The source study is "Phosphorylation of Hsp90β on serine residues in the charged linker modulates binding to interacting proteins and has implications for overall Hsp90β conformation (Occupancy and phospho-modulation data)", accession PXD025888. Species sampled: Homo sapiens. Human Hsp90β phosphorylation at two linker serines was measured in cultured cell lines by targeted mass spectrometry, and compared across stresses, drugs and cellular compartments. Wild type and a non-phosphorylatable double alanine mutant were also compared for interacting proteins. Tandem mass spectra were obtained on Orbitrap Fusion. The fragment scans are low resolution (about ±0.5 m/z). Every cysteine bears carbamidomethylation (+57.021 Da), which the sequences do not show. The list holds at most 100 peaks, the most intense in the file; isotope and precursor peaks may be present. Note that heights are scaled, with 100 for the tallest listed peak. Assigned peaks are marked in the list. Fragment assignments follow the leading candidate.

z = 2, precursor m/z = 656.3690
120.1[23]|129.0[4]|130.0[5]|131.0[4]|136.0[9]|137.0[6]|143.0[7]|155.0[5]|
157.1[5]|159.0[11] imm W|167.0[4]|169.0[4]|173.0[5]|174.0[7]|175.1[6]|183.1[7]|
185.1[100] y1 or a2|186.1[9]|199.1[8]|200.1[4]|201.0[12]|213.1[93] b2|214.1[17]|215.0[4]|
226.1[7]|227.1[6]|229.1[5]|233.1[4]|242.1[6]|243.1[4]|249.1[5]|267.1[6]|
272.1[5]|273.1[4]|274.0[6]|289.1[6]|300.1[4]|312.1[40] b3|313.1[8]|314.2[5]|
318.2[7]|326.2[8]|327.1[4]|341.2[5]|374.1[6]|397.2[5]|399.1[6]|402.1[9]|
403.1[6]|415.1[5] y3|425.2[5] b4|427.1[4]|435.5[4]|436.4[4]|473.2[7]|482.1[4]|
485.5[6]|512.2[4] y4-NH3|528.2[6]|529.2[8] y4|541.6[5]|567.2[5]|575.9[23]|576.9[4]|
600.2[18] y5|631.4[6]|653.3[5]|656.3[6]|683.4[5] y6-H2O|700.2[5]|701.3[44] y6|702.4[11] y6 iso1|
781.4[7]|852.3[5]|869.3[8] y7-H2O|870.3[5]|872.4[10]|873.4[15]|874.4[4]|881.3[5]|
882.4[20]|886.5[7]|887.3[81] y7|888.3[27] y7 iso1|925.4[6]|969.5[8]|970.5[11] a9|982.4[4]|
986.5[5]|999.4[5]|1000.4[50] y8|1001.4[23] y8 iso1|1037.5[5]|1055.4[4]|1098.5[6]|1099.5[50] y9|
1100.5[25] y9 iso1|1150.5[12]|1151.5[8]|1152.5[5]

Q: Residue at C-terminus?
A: That is arginine (R).

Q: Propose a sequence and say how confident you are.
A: VIVLWTANTER[Label:13C(6)15N(4)] (very strong)

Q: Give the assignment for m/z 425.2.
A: Ion b4 is the peak at m/z 425.2: the first 4 residues (VIVL), charge 1+.

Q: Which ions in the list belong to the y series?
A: y3, y4, y5, y6, y7, y8 and y9.

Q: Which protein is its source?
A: Inositol-3-phosphate synthase 1 (ISYNA1, Q9NPH2), residues 223 to 233.